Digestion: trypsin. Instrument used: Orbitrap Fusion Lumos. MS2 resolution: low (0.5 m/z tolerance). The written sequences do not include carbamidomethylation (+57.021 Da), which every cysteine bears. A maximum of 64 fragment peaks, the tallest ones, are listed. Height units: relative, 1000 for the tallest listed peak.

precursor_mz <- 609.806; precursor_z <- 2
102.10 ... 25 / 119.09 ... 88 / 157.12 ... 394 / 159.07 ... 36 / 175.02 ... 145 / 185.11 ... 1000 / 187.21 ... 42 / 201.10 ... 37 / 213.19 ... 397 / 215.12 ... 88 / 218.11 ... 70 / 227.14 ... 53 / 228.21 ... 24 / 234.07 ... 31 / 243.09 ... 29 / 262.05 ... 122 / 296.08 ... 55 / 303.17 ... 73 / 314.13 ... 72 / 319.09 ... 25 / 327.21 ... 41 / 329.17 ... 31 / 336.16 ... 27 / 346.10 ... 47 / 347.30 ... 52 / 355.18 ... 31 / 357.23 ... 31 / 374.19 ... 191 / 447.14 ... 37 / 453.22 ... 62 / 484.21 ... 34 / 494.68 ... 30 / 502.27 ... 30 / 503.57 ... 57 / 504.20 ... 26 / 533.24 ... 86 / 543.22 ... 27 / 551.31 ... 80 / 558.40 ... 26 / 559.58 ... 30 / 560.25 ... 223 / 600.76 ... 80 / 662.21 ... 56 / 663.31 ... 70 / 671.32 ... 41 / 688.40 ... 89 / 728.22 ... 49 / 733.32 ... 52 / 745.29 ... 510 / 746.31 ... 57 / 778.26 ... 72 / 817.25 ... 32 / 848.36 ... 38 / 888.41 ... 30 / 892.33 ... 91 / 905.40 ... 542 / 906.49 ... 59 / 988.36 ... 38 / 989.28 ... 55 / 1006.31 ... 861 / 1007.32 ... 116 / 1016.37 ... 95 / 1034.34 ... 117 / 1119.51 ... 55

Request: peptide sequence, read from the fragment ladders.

The precursor at m/z 609.806 with charge 2+ has a neutral mass of 1217.597 Da.

We read the y series from the C-terminus, starting from water plus a proton (19.018):
y1 175.02: +156.00 = R
y2 303.17: +128.15 = K/Q
y3 374.19: +71.02 = A
y4 560.25: +186.06 = W
y5 688.40: +128.15 = K/Q
y6 745.29: +56.89 = G
y7 905.40: +160.11 = C(+57.02)
y8 1006.31: +100.91 = T
y9 1119.51: +113.20 = L/I
From the final y ion to the whole peptide (MH+): 99.09 = V

Series: b; read from: N-terminus; start: a proton (1.007):
b2 213.19: +212.18 = a gap, perhaps D + P, or L/I + V
b3 314.13: +100.94 = T

Match: VLTCGQWAQR, calculated mass 1217.598 Da. Telling L from I or K from Q takes more than these masses.

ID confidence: very strong
Identified fragments:
185.11  a2
1006.31  y8
905.40  y7
745.29  y6
213.19  b2
157.12  y1-H2O
560.25  y4
374.19  y3
175.02  y1
1007.32  y8+i
1016.37  a9
688.40  y5
551.31  y9-H2O²⁺
600.76  p-H2O²⁺
303.17  y2
314.13  b3
453.22  y7²⁺
906.49  y7+i
746.31  y6+i
296.08  b3-H2O
1119.51  y9
728.22  y6-NH3
671.32  y5-NH3
988.36  y8-H2O
159.07  imm W
357.23  y3-NH3
543.22  y4-NH3